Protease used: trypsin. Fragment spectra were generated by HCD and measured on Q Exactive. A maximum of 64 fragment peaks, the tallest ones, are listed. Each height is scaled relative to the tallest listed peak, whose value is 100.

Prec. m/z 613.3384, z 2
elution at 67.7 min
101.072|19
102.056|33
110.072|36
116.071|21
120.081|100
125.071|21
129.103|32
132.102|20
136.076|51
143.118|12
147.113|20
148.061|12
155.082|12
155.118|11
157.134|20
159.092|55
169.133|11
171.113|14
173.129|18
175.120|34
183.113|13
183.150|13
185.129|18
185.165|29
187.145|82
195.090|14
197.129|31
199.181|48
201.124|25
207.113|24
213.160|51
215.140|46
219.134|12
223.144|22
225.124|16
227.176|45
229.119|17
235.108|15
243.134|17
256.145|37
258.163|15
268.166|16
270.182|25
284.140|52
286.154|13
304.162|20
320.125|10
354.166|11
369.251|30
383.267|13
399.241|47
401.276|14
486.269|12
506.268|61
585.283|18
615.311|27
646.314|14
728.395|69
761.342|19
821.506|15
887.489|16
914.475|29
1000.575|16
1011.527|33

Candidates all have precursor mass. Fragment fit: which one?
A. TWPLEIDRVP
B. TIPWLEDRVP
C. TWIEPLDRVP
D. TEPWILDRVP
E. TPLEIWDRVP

B (TIPWLEDRVP). The counts of b and y ions that match are 6 for A, 8 for B, 5 for C, 5 for D and 6 for E.

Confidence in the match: almost certain
Fragment ions: 116.071 [y1+ +P] | 486.269 [y4+ +DRV] | 615.311 [y5+ +E] | 728.395 [y6+ +L] | 914.475 [y7+ +W] | 215.140 [b2+ +TI] | 1011.527 [b8+] | 506.268 [b8++] | 197.129 [b2-H2O+] | 187.145 [a2+] | 102.056 [Imm-E] | 159.092 [Imm-W]